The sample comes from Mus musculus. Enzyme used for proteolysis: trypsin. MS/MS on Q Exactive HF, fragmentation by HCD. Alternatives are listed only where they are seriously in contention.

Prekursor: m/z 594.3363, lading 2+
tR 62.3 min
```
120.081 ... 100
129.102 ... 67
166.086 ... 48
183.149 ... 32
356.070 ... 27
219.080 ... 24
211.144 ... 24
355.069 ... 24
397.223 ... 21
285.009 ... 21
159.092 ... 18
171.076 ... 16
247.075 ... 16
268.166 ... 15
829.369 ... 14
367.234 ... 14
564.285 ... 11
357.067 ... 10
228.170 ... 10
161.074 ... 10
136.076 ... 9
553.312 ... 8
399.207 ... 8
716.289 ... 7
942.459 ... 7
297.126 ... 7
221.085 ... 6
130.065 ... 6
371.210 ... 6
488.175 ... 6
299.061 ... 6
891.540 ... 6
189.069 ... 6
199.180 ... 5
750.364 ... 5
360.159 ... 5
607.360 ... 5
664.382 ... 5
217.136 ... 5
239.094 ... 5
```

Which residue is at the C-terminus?
Phenylalanine, written F.

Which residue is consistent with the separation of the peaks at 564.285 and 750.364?
A gap of 186.079 fits tryptophan (W), residue mass 186.079.

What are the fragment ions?
166.086 is y1 +F; 297.126 is y2 +M; 564.285 is y5 +PIG; 750.364 is y6 +W; 228.170 is b2 +VK; 891.540 is b8; 211.144 is b2-NH3; 607.360 is b5-NH3; 268.166 is int PIG; 397.223 is int PIW; 399.207 is int PIGM; 664.382 is int PIWPIG; 120.081 is immonium F; 159.092 is immonium W

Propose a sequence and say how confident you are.
- VKPIWPIGMF [98%]